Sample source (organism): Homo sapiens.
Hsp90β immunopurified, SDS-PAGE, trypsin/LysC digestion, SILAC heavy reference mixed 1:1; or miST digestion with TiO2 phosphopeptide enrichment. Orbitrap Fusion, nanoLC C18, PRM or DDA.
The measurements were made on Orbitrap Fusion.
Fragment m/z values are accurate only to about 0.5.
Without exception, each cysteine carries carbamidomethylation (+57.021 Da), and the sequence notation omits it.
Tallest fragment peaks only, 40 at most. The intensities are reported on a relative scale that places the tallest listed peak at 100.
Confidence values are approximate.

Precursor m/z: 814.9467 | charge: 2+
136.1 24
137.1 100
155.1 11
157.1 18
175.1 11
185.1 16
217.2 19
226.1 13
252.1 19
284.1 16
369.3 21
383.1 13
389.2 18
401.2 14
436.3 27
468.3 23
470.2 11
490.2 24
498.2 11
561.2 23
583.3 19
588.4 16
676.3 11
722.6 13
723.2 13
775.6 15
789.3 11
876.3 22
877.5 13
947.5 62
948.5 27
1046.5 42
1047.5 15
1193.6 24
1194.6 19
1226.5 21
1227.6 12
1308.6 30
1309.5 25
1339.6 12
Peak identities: 155.1 = y1, 226.1 = y2, 389.2 = y3, 490.2 = y4, 561.2 = y5, 676.3 = y6, 789.3 = y7, 876.3 = y8, 947.5 = y9, 1046.5 = y10, 1193.6 = y11, 1308.6 = y12, 185.1 = b2, 436.3 = b4, 583.3 = b5, 137.1 = y1-H2O, 588.4 = y11-H2O²⁺, 157.1 = a2, 136.1 = imm Y, 877.5 = y8 iso1, 948.5 = y9 iso1, 1047.5 = y10 iso1, 1194.6 = y11 iso1, 1309.5 = y12 iso1
Leading candidate: ALK[Label:13C(6)15N(2)]DFVASIDATYAK[Label:13C(6)15N(2)]
Confidence in the match: 99%
Lower-ranked matches: none
Mods: a heavy SILAC label on K3 and a heavy SILAC label on K15
Molecular formula: C62[13C]12H117N13[15N]4O23
Bonds covered: 13 of 14
Source protein: DNA replication licensing factor MCM3 (MCM3, P25205)
Residues: 79-93
Residues whose order the peaks leave open: A1-L2